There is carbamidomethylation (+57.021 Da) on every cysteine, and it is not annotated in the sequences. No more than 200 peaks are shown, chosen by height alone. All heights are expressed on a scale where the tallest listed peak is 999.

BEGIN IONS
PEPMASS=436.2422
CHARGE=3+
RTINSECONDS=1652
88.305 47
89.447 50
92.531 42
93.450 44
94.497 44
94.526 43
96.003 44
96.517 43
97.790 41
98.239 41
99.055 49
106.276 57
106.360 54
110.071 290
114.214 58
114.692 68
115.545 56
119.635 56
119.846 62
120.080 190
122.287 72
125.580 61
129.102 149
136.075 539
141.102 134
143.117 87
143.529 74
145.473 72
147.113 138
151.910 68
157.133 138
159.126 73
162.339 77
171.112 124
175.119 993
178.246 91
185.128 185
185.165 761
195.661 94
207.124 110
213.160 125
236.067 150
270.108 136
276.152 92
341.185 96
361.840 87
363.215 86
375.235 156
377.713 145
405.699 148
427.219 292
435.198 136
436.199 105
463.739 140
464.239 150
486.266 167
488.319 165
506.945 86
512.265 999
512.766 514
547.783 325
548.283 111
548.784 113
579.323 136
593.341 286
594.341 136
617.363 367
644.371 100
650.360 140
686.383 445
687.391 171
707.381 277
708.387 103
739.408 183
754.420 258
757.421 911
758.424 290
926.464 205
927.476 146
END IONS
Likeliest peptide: VIAPGDHELTVR
Confidence: 99%
Close rivals: -
Mods: none
Calculated monoisotopic mass: 1305.7041 Da
Precursor mass error: +0.5 ppm
Explained intensity: 46%
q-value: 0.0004
From protein: Fimbrillin family protein (CTM59_01955, A0A2M8TLU9)
Position in protein: 251-262
Protein's organism: Prevotella intermedia
Precursor neutral mass: 1305.705 Da
Termini: one end was not made by the enzyme
Order not fixed by the main ion series: V1-I2, G5-D6, T10-V11
Assignments: 110.071 = imm(H); 157.133 = int IA-CO; 175.119 = y(1); 185.128 = int IA; 185.165 = a(2); 213.160 = b(2); 270.108 = int PGD; 375.235 = y(3); 377.713 = y(6)²⁺; 463.739 = y(8)²⁺; 464.239 = y(8)²⁺ iso1; 488.319 = y(4); 512.265 = y(9)²⁺; 512.766 = y(9)²⁺ iso1; 547.783 = y(10)²⁺; 548.283 = y(10)²⁺ iso1; 548.784 = y(10)²⁺ iso2; 617.363 = y(5); 754.420 = y(6); 926.464 = y(8); 927.476 = y(8) iso1

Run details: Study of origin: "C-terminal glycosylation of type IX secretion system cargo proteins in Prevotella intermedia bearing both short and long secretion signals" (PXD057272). Material from Prevotella intermedia ATCC 25611 = DSM 20706 was analysed. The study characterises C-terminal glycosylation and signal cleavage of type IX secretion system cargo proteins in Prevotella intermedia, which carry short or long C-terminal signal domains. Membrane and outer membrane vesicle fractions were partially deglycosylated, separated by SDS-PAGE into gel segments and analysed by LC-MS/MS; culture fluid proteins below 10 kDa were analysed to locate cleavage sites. Sample details: strain: ATCC 25611; medium: brain-heart infusion and tryptic soy broth with hemin, vitamin K and cysteine; time: 24 h growth. Proteins were cut into peptides with trypsin. The instrument in this experiment was Orbitrap Fusion Lumos.